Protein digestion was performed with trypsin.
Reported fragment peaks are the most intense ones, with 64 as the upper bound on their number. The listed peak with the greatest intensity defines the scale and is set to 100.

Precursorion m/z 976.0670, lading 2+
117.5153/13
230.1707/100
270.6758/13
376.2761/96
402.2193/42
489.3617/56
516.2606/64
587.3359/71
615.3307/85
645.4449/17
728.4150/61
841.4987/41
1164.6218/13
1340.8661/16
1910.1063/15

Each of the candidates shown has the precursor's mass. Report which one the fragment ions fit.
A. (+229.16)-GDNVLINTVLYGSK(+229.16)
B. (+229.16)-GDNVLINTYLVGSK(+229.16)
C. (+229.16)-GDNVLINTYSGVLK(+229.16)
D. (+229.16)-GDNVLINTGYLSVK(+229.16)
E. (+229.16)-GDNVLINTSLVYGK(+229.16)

(+229.16)-GDNVLINTYSGVLK(+229.16), candidate C.

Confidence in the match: near certain, 99%
Assigned peaks:
intact tag	230.1707
y1	376.2761
b2	402.2193
y2	489.3617
b3	516.2606
a4	587.3359
b4	615.3307
y4	645.4449
b5	728.4150
b6	841.4987